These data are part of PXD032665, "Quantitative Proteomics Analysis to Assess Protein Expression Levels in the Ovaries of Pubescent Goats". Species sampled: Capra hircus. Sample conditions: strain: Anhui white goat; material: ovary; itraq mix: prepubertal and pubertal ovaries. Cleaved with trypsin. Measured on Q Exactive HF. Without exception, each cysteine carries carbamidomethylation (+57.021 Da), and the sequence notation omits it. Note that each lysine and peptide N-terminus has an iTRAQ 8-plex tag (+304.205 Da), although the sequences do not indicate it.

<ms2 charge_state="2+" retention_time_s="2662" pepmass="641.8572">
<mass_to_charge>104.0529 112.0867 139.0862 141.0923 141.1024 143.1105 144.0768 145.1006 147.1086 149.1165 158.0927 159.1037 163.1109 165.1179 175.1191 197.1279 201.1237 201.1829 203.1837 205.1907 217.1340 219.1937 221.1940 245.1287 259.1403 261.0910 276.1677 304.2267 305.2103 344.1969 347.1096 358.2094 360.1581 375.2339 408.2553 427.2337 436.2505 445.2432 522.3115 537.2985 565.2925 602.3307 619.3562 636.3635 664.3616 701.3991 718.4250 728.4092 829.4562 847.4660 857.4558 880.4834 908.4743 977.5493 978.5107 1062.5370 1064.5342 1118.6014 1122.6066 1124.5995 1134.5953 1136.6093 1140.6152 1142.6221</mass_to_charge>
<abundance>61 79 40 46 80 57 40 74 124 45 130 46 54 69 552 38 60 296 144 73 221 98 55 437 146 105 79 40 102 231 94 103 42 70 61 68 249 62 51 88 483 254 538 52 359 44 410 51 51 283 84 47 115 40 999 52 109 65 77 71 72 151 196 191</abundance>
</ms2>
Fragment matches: 175.1191 -> y1+ +R; 276.1677 -> y2+ +T; 375.2339 -> y3+ +V; 522.3115 -> y4+ +F; 619.3562 -> y5+ +P; 718.4250 -> y6+ +V; 847.4660 -> y7+ +E; 436.2505 -> b1+ +M; 565.2925 -> b2+ +E; 664.3616 -> b3+ +V; 908.4743 -> b5+ +PF; 158.0927 -> y1-NH3+; 259.1403 -> y2-NH3+; 358.2094 -> y3-NH3+; 602.3307 -> y5-NH3+; 701.3991 -> y6-NH3+; 829.4562 -> y7-H2O+; 408.2553 -> a1+; 537.2985 -> a2+; 636.3635 -> a3+; 880.4834 -> a5+; 197.1279 -> internal VP; 201.1237 -> internal VT; 217.1340 -> internal PF-CO; 245.1287 -> internal PF; 344.1969 -> internal VPF; 445.2432 -> internal PFVT; 104.0529 -> imm(M); 112.0867 -> imm(R-NH3); 305.2103 -> whole tag
ID: MEVPFVTR, probability 99%
Elemental formula: C51[13C]7H95N14[15N]O15S | Cleavages seen: 7 of 7 | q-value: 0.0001 | Residues whose order the peaks leave open: none